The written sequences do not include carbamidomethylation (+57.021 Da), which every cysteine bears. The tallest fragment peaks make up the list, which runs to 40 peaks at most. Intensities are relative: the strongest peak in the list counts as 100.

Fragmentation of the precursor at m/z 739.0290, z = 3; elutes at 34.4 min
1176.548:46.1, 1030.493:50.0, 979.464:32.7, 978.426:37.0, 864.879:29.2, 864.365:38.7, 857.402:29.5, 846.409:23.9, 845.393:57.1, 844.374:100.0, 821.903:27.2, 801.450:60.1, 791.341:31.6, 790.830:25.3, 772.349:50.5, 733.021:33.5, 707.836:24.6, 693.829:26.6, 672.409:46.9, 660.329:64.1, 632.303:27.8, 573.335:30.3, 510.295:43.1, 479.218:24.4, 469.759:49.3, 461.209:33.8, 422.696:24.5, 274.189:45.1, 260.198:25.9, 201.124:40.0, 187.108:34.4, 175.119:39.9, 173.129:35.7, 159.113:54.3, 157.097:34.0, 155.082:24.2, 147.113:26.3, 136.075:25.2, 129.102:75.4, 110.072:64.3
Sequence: GVTFDREQQDTHEVAVEVR (very high)
Precursor error: -0.6 ppm
From protein: Protocadherin Fat 2 (Fat2, Q5F226)
Residues: 2025-2043
Organism: Mus musculus
Order not shown by the fragments: G1-V2, F4-D10, V16-E17
Peak assignments: imm. H (110.07), a2+ (129.10), b2+ (157.10), internal VT-CO (173.13), y1+ (175.12), internal VT (201.12), y2+ (274.19), y8++ (469.76), y5+ (573.34), y6+ (672.41), precursor-H2O+++ (733.02), b13++ (772.35), y7+ (801.45), b15++ (857.40), y16++ (979.46), b10+ (1176.55)

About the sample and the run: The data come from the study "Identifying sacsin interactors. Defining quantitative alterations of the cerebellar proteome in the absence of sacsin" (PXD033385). The study's record names Homo sapiens and Mus musculus. Sample details: strain: C57BL/6; material: cerebellum; genotype: Sacs knockout; extract: whole tissue lysate (8 M urea); method: Orbitrap Exploris 480. Digestion was done with trypsin. Spectra were acquired by HCD fragmentation.